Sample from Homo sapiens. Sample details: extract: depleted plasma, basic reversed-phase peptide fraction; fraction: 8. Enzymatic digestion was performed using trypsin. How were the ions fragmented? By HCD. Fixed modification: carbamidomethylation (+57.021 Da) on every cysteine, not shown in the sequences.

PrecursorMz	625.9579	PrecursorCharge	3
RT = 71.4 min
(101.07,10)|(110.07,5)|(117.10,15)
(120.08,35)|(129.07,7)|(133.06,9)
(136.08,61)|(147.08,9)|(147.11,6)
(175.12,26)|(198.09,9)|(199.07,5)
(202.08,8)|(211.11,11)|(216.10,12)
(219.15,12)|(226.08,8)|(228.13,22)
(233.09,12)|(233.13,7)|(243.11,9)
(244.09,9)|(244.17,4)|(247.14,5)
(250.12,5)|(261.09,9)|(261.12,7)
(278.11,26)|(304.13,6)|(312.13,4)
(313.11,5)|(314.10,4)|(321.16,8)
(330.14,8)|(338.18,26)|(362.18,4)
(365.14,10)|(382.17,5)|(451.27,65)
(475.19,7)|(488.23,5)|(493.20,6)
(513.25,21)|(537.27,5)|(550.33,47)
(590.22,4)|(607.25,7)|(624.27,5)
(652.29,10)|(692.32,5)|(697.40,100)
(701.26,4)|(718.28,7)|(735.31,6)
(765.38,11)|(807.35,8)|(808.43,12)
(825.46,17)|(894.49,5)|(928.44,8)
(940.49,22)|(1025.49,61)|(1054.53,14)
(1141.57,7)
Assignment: YNSQNQSNN(deam)QFVLYR
ID confidence: good
Not ruled out: none
Chemical formula: C81H118N24O28
Calculated monoisotopic mass: 1874.8547 Da
Protein match: Kininogen-1 (KNG1, P01042)
Species: Homo sapiens
Neutral mass: 1874.852 Da
Order not shown by the fragments: Y1-N2
Labelled peaks: 101.07 is Q immonium, 120.08 is F immonium, 136.08 is Y immonium, 175.12 is y1, 198.09 is int(SQ-18), 202.08 is int(NS), 216.10 is int(SQ), 219.15 is int(FV-28), 243.11 is int(QN), 244.09 is int(N(deam)Q), 247.14 is int(FV), 250.12 is a2, 261.09 is b2-17, 278.11 is b2, 312.13 is int(NSQ-18), 321.16 is y2-17, 330.14 is int(NSQ), 338.18 is y2, 365.14 is b3, 451.27 is y3, 475.19 is b4-18, 493.20 is b4, 550.33 is y4, 590.22 is b5-17, 607.25 is b5, 697.40 is y5, 718.28 is b6-17, 735.31 is b6, 808.43 is y6-17, 825.46 is y6, 940.49 is y7, 1054.53 is y8, 1141.57 is y9